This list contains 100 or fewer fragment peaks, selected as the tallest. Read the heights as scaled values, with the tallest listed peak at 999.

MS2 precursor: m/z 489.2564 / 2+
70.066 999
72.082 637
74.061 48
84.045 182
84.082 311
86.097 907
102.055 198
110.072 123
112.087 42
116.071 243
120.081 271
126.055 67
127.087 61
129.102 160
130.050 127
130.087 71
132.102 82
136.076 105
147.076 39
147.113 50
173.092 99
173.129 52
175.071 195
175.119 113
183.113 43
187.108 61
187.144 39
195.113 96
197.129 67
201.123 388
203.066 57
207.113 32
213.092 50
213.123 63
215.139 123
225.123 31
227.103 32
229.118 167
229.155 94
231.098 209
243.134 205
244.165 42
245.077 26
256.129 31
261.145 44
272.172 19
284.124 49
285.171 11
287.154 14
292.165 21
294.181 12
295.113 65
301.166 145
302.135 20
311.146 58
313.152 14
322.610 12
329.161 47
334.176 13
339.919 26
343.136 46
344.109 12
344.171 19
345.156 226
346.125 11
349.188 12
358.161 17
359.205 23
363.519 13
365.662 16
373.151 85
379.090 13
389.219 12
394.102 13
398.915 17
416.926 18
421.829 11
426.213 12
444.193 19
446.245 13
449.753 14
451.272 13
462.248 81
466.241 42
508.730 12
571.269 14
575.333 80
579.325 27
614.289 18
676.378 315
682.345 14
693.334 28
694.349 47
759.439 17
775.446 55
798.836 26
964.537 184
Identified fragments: 175.119 is y1, 462.248 is y3, 575.333 is y4, 676.378 is y5, 775.446 is y6, 203.066 is b2, 302.135 is b3, 344.171 is y2-NH3, 284.124 is b3-H2O, 175.071 is a2, 72.082 is V immonium, 74.061 is T immonium, 86.097 is L/I immonium, 112.087 is R-NH3 immonium
Top candidate: DSVTLTWR (prob. 0.60)
Precursor neutral mass: 976.498 Da

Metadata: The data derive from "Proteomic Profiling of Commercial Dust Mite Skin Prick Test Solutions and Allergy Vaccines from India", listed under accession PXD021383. Peptides were generated by digestion with trypsin. Measurements were performed with Q Exactive as the instrument.